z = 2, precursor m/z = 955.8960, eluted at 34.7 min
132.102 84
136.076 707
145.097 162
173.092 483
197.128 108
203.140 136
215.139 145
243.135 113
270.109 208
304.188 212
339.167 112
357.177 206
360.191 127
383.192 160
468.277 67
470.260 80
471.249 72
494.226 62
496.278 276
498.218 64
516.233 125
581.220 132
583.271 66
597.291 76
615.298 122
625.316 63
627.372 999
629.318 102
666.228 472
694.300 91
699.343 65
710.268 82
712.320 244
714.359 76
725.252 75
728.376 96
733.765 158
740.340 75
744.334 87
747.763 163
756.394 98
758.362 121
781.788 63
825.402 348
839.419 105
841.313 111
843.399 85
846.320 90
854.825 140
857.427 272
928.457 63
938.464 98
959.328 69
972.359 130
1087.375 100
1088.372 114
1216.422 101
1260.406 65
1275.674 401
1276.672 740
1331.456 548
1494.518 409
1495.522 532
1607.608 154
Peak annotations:
y(1) 132.10
y(2) 203.14
y(3) 304.19
b(7) 710.27
b(8) 841.31
b(9) 972.36
b(10) 1087.38
b(11) 1216.42
b(12) 1331.46
b(12)²⁺ 666.23
b(13) 1494.52
b(13)²⁺ 747.76
b(14) 1607.61
b(15)²⁺ 854.83
imm. Y 136.08
b(10) iso1 1088.37
b(13) iso1 1495.52
Suggested sequence: AGDEEAHMMDEDYLTAL
P(correct): 50%
Alternative assignments: AGDEEAHMMDEDYITAL, 50%
Precursor neutral mass: 1909.777 Da

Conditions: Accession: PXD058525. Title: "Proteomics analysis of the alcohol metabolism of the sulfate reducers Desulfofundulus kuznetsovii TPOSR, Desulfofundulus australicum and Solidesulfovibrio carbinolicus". Digested with trypsin. Acquired on Orbitrap Exploris 480 with HCD.